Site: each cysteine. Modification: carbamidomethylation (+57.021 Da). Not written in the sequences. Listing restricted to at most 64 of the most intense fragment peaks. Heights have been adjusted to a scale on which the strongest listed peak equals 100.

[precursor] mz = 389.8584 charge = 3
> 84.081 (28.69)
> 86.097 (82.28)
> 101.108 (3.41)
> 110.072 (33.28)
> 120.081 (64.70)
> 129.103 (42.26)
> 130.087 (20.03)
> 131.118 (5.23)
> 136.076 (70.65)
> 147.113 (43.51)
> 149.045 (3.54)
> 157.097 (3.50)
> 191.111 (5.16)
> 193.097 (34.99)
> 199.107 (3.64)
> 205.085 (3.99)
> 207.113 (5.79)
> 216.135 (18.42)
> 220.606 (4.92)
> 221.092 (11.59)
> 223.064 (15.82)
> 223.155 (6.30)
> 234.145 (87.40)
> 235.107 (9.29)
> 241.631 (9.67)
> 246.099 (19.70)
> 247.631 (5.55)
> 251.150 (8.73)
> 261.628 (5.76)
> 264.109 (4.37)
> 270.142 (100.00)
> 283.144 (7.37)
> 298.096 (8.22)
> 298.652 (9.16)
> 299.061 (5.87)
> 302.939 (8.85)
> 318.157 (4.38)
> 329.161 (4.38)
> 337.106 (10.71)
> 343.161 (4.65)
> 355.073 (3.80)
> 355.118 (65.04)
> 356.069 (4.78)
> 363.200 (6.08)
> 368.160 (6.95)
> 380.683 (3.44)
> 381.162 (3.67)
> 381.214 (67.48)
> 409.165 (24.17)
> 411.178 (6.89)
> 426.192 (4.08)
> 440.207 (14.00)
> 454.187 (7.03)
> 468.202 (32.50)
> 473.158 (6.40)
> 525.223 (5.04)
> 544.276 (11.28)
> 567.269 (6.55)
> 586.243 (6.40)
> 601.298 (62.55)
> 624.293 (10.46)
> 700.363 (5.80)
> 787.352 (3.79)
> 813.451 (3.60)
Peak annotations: 84.081 (immonium K-NH3) | 86.097 (immonium L/I) | 101.108 (immonium K) | 110.072 (immonium H) | 120.081 (immonium F) | 129.103 (y1-H2O) | 130.087 (y1-NH3) | 136.076 (immonium Y) | 147.113 (y1) | 157.097 (internal VG) | 191.111 (y3^2+) | 193.097 (internal GY-CO) | 207.113 (internal FS-CO) | 216.135 (y2-H2O) | 221.092 (internal GY) | 223.155 (internal HL-CO) | 234.145 (y2) | 235.107 (internal FS) | 251.150 (internal HL) | 298.096 (internal CH) | 337.106 (b3-H2O) | 355.118 (b3) | 363.200 (y3-H2O) | 368.160 (internal GYF) | 381.214 (y3) | 411.178 (internal CHL) | 440.207 (a4) | 468.202 (b4) | 544.276 (y4) | 567.269 (b5) | 601.298 (y5) | 624.293 (b6) | 700.363 (y6) | 787.352 (b7) | 813.451 (y7)
Candidate: GCHLVGYFSK [99%]
Chemical formula: C53H78N14O14S | Calculated monoisotopic mass: 1166.5543 Da | Cleavages seen: 7 of 9 | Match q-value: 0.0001 | Order not fixed by the main ion series: G1-H3

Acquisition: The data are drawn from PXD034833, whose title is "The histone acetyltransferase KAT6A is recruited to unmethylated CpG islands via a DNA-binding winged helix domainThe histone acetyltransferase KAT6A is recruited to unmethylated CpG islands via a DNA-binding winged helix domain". The sample analysed here came from Homo sapiens. Proteins were subjected to digestion with trypsin. Fragmentation was carried out by HCD, with Q Exactive HF as the instrument.